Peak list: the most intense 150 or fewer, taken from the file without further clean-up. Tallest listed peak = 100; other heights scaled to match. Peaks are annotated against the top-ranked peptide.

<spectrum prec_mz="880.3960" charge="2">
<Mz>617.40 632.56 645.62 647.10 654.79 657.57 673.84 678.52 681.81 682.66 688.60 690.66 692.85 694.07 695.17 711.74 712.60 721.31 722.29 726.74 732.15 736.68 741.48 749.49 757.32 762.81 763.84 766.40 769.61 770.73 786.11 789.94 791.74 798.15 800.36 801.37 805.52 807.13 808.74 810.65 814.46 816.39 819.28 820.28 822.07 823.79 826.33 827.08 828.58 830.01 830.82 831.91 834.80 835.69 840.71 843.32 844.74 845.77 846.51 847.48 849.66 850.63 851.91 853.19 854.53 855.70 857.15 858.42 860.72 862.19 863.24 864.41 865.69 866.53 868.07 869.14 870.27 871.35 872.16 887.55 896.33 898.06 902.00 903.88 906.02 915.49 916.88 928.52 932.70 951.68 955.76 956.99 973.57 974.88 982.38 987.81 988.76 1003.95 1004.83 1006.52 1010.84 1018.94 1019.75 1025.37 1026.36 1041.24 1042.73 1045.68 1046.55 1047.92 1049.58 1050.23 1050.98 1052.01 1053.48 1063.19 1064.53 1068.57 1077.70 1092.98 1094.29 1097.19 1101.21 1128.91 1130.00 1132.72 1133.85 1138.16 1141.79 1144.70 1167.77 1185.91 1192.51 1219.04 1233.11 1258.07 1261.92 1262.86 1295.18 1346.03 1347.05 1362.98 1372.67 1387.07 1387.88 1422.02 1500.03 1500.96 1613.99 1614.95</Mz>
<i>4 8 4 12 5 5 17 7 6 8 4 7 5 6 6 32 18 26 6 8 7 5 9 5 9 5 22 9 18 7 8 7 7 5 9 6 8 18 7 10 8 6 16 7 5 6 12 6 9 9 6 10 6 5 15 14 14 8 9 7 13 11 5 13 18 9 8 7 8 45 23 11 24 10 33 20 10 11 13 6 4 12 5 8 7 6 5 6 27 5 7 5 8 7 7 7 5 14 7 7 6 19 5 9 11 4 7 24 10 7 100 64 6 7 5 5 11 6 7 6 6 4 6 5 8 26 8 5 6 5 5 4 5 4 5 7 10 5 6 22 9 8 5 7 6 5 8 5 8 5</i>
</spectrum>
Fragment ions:
mz,ion
632.56,y(5)
769.61,y(6) +H
932.70,y(7) +Y
1132.72,y(9) +EA
1261.92,y(10) +E
1362.98,y(11) +T
807.13,y(13)^2 +SY
757.32,b(6)
828.58,b(7) +A
1613.99,b(13)
973.57,b(8)-18
770.73,y(6) 13C
1133.85,y(9) 13C
1262.86,y(10) 13C
1614.95,b(13) 13C
Peptide: FSYTEEAYHEELNK [very high, 99%]
Mods: none | Elemental formula: C79H110N18O28 | Theoretical neutral mass: 1758.7737 Da | Precursor error: +2.1 ppm | Order taken from the database: S2-Y3, E10-N13

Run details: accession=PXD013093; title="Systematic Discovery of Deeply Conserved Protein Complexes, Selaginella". Biological source: Selaginella moellendorffii. The peptides result from digestion with trypsin. Analysis was carried out on Orbitrap Fusion Lumos. Fragment tolerance: 0.5 m/z.